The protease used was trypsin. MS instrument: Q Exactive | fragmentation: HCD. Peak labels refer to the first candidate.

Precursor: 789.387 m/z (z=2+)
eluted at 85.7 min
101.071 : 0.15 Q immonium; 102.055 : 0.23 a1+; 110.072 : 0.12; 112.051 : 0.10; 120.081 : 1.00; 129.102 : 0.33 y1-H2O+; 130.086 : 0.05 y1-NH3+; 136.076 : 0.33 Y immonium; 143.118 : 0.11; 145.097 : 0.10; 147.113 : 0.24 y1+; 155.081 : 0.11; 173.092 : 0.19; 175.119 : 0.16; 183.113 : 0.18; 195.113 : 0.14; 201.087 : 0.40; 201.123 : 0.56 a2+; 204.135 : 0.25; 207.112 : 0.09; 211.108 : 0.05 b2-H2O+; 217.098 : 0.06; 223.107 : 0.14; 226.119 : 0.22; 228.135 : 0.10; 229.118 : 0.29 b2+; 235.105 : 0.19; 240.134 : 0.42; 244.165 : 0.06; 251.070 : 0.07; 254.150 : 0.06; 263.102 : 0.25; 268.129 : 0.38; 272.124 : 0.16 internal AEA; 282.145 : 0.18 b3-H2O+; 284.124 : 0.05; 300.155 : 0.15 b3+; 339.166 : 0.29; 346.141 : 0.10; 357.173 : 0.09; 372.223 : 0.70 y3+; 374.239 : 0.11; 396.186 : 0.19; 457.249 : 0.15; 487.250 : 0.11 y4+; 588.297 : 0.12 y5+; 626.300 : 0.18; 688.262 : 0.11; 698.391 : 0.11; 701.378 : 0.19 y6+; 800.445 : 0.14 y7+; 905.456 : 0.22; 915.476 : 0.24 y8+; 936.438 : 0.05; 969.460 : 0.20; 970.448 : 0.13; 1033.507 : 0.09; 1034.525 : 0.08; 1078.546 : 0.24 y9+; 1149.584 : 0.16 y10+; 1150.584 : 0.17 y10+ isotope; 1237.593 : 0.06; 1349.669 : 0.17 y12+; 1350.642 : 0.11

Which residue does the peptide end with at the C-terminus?
Lysine (K)

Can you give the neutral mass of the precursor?
Subtract 1.00728 from the m/z and multiply the result by 2: 1576.759 Da.

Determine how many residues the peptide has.
Residue count: 14.

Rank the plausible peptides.
EVAEAYDVLTDPQK
Certainty: 99%

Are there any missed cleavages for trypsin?
No missed cleavages.